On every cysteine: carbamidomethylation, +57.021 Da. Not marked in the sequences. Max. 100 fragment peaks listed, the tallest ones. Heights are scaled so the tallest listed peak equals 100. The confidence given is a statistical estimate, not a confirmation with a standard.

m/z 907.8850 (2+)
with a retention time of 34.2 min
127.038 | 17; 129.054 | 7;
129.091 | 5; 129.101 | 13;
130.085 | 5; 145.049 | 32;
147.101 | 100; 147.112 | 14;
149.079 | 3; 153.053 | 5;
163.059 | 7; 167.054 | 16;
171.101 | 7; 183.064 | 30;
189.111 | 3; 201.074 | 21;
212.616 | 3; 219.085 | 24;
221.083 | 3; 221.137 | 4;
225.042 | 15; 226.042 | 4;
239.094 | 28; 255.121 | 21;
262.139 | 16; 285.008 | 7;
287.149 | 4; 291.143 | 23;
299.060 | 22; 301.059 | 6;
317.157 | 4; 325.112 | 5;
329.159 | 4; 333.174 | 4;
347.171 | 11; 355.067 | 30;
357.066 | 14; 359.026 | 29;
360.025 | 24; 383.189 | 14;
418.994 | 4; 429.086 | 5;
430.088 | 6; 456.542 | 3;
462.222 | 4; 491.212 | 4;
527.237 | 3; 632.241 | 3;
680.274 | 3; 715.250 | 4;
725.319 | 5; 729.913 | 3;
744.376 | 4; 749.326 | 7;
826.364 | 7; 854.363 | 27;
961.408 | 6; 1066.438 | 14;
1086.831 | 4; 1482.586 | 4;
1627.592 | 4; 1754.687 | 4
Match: [Gln->pyro-Glu]-QREEQAEPDGTEEADK (fairly confident)
Chemical formula: C72H111N21O34
Calculated monoisotopic mass: 1813.7602 Da
Precursor error: -2.6 ppm
Bond coverage: 7 of 15
Order not fixed by the main ion series: Q1-A6, P8-D9, G10-E12
Assigned peaks: 129.101: y1-H2O; 130.085: y1-NH3; 147.112: y1; 262.139: y2; 333.174: y3; 462.222: y4; 725.319: b6; 749.326: y7; 826.364: a7; 854.363: b7; 961.408: y9; 1066.438: b9; 1482.586: b13

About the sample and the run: The origin of the sample is Sus scrofa domesticus. Heart tissue minced, Triton X-100 extraction into pellet (myofilaments) and supernatant, SDS solubilisation, FASP digestion, C18/SCX stage-tip fractionation; nanoLC-MS/MS on Q Exactive, C18 column, data-dependent acquisition, positive mode. Cleavage enzyme: trypsin. The mass spectrometer used was Q Exactive, with HCD as the fragmentation method.